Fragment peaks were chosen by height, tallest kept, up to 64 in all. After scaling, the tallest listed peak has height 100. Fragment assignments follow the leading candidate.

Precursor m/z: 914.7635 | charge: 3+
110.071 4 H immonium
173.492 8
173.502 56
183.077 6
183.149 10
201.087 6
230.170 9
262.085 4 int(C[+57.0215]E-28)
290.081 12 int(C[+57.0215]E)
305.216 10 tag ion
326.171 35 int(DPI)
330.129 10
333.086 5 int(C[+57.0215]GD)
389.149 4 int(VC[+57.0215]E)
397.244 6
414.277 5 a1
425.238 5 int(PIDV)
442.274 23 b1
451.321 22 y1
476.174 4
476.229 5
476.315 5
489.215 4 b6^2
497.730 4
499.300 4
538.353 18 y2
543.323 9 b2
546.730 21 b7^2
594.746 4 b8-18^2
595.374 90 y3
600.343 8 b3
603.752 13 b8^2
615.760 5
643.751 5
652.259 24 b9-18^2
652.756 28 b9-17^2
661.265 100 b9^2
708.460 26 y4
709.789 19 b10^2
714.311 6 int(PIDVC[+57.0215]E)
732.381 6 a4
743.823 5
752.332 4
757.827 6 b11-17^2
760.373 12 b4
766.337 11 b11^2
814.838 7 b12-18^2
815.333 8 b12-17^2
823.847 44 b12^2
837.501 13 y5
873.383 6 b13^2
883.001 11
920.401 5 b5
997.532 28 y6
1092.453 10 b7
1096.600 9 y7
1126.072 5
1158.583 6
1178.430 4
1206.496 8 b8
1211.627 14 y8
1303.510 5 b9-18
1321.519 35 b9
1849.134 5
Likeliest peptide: [+304.2071]-HTGC[+57.0215]C[+57.0215]GDNDPIDVC[+57.0215]EIGSK[+304.2071], probability 0.99
Mods: a TMTpro tag on the N-terminus, carbamidomethylation on C4, carbamidomethylation on C5, carbamidomethylation on C14 and a TMTpro tag on K19
Molecular formula: C99[13C]14H182N28[15N]4O40S3
Explained intensity: 80%
Bonds covered: 18 of 18
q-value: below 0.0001
Protein: Inorganic pyrophosphatase (Ppa1, Q9D819)
Neutral mass: 2741.269 Da
Order not fixed by the main ion series: none

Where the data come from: The sample was taken from Mus musculus. Protease: trypsin. Which instrument and fragmentation? Orbitrap Fusion and HCD.